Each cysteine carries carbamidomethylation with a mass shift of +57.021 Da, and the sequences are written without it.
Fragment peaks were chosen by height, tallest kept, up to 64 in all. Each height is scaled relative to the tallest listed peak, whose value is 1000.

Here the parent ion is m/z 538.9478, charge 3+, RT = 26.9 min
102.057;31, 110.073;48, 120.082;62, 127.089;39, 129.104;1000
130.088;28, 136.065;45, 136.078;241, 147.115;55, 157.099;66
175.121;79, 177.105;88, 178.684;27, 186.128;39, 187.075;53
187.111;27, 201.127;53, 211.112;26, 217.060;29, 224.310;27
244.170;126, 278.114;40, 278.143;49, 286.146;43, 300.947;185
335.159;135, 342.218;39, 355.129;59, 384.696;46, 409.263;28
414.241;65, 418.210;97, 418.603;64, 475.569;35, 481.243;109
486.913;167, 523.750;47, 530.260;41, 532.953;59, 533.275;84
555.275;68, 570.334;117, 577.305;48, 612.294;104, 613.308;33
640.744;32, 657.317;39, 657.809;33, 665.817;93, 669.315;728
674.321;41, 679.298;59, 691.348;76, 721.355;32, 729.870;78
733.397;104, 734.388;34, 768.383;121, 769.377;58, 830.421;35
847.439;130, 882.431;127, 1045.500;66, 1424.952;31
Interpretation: GVKGEVYNVGGHNER (99%)
Molecular formula: C68H107N23O23
Theoretical neutral mass: 1613.7910 Da
Mass error: +18.9 ppm
Bond coverage: 11 of 14
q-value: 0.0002
Source protein: dTDP-glucose 4,6-dehydratase (rfbB, A0A4R9CNZ2)
Neutral mass: 1613.822 Da
Residues whose order the peaks leave open: G1-V2, E5-V6, N13-E14
Ion assignments: y1 175.121, y3 418.210, y4 555.275, y5 612.294, y6 669.315, y6++ 335.159, y7 768.383, y7++ 384.696, y8 882.431, y9 1045.500, y12++ 665.817, y13++ 729.870, y13+++ 486.913, b2 157.099, b4 342.218, b6 570.334, b7 733.397, b8 847.439, y13-NH3++ 721.355, b8-NH3 830.421, a2 129.104, prec-NH3+++ 533.275, int(GE) 187.075, int(GEV) 286.146, int(VKGE) 414.241, imm(E) 102.057, imm(H) 110.073, imm(Y) 136.078

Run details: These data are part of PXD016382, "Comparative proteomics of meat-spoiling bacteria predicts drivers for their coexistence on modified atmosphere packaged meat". Sample conditions: material: bacterial cells; medium: meat simulation medium; time: exponential growth phase. The protein sample was treated with trypsin for digestion. Mass spectrometer: Q Exactive HF-X. Fragmentation method: HCD.